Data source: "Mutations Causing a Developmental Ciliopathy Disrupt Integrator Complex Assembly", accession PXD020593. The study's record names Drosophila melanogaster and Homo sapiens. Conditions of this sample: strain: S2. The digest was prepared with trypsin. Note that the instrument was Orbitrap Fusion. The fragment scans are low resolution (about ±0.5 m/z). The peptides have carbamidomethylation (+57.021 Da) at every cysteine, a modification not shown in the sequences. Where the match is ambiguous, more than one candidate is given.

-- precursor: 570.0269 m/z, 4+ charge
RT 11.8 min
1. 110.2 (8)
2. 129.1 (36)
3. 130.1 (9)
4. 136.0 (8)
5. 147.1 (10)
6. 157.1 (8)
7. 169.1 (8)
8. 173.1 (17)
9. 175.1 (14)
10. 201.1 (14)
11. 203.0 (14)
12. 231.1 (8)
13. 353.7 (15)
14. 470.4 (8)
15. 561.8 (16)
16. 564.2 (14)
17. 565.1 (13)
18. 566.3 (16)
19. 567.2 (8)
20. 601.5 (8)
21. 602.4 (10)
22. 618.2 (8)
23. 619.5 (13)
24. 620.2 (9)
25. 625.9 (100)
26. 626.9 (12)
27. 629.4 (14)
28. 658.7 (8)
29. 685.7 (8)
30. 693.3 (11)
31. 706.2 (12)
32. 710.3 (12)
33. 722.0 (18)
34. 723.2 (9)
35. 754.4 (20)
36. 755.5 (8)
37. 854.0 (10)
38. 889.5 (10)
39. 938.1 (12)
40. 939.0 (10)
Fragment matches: {"y1 +R": 175.1, "y5": 706.2, "y5^2+": 353.7, "y9^2+": 629.4, "y10^2+ +I": 685.7, "y11^2+ +H": 754.4, "y13^2+ +AQ": 854.0, "y14^2+ +A": 889.5, "y15^2+ +P": 938.1, "y15^3+": 625.9, "y17^3+ +SD": 693.3, "y18^3+ +S": 722.0, "b2 +LS": 201.1, "y1-H2O": 157.1, "a2": 173.1, "immonium H": 110.2, "immonium Y": 136.0}
Suggested sequence: LSSDPAAQHIYICDHHKER
Confidence: near certain
Mods: only the fixed ones
Formula: C97H149N31O31S
Theoretical neutral mass: 2276.0756 Da
Error: +1.2 ppm
Matched intensity: 53%
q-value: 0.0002
Protein: Histone deacetylase complex subunit SAP30 homolog (Sap30, Q9VXB3)
Position in protein: 53-71
Species: Drosophila melanogaster
Observed mass: 2276.078 Da